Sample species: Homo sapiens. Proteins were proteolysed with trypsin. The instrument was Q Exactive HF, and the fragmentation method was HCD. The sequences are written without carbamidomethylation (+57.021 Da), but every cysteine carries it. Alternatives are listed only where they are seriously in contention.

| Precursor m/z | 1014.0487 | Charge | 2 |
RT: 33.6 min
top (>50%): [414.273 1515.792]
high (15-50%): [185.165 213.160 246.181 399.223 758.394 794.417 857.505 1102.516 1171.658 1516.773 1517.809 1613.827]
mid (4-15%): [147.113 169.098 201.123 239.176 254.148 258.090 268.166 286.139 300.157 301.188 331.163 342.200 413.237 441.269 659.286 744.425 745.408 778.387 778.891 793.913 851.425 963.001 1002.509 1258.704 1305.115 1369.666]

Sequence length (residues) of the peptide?
20 residues long.

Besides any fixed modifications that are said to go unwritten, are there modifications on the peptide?
No, there is none to report.

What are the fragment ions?
y_1+ +K = 147.113, y_2+ +V = 246.181, y_4+ +PA = 414.273, y_7+ +SKD = 744.425, y_8+ +I = 857.505, y_12+ = 1171.658, y_13+ +S = 1258.704, y_15+ +PC = 1515.792, y_15++ = 758.394, y_16++ +A = 793.913, y_17++ +D = 851.425, b_2+ +VL = 213.160, b_4+ +LD = 441.269, b_16+ = 1613.827, a_2+ = 185.165, internal-AP = 169.098, internal-IS = 201.123, internal-PC = 258.090, internal-PAV = 268.166, internal-LDA = 300.157, internal-SKD = 331.163, internal-LLD = 342.200, internal-LLDA = 413.237

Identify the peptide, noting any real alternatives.
  VLLDAPCSGTGVISKDPAVK: confident, 99%

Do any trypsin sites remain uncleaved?
The enzyme failed to cut after K15, giving a count of 1.